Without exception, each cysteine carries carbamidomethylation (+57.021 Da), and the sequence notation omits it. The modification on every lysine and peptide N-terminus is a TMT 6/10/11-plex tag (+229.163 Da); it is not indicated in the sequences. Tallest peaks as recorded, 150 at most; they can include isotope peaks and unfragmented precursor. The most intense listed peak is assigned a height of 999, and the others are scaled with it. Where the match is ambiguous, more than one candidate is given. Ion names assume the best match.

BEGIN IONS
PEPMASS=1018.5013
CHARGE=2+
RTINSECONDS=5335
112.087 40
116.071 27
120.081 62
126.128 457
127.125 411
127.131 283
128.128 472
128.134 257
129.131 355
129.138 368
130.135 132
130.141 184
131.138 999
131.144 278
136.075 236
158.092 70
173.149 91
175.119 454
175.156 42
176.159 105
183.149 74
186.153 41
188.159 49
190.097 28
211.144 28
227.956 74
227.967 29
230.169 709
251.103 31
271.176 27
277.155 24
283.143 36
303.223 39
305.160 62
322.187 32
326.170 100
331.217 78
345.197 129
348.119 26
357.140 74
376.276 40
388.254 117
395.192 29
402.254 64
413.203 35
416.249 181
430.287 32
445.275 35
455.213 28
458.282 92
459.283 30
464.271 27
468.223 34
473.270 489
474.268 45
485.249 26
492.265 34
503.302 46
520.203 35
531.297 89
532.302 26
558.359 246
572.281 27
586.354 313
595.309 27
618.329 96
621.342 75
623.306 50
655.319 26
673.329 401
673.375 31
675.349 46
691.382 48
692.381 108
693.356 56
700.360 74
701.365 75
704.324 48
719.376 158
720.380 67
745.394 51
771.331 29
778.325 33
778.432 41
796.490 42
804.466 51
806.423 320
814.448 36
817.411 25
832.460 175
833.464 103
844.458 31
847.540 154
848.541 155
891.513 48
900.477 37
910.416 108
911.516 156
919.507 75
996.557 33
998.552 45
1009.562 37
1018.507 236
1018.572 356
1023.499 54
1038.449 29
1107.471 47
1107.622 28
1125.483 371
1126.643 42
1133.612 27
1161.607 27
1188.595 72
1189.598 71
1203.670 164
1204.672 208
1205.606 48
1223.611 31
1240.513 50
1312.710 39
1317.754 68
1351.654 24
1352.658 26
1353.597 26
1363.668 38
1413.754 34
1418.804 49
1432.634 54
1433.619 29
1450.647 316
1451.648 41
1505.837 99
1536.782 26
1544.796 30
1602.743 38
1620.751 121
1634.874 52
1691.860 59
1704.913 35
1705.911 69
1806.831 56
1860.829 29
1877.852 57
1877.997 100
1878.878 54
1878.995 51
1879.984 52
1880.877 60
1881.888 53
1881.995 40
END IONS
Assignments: {"175.12": "y1+", "322.19": "y2+", "485.25": "y3+", "572.28": "y4+", "673.33": "y5+", "1038.45": "y8+", "1125.48": "y9+", "1240.51": "y10+", "1353.60": "y11+", "1450.65": "y12+", "1620.75": "y14+", "416.25": "b1+", "473.27": "b2+", "586.35": "b3+", "796.49": "b5+", "911.52": "b6+", "998.55": "b7+", "1161.61": "b8+", "1363.67": "b10+", "158.09": "y1-NH3+", "305.16": "y2-NH3+", "468.22": "y3-NH3+", "655.32": "y5-H2O+", "771.33": "y6-NH3+", "1107.47": "y9-H2O+", "1432.63": "y12-H2O+", "1433.62": "y12-NH3+", "1602.74": "y14-H2O+", "388.25": "a1+", "445.28": "a2+", "558.36": "a3+", "1133.61": "a8+", "183.15": "internal-LP-CO", "211.14": "internal-LP", "251.10": "internal-SY", "326.17": "internal-PLD", "413.20": "internal-PLDS", "112.09": "R-NH3 immonium", "120.08": "F immonium", "136.08": "Y immonium", "230.17": "whole tag", "126.13": "reporter ion", "127.13": "reporter ion", "127.13": "reporter ion", "128.13": "reporter ion", "128.13": "reporter ion", "129.13": "reporter ion", "129.14": "reporter ion", "130.14": "reporter ion", "130.14": "reporter ion", "131.14": "reporter ion", "131.14": "reporter ion", "1451.65": "y12+ 13C"}
Plausible peptides:
#1 WGLPLDSYSDTSYFR [very high]
Mods: only the fixed ones; Molecular formula: C92[13C]4H135N20[15N]O28; Theoretical neutral mass: 2034.9890 Da; Precursor mass error: -0.5 ppm; Share of listed intensity explained: 59%; Backbone bonds with an ion: 13 of 14; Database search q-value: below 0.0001; Taxon: Drosophila melanogaster; Observed mass: 2034.988 Da

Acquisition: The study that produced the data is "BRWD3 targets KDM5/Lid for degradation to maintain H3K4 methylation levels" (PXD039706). Organism: Drosophila melanogaster. Sample conditions: material: embryos; time: 18-24 h after egg laying; extract: anti-HA immunoprecipitation; mixed conditions: BRWD3-HA IP and Oregon-R control IP, 3 replicates each. Proteins were digested with trypsin. Data were collected with HCD fragmentation on Orbitrap Fusion.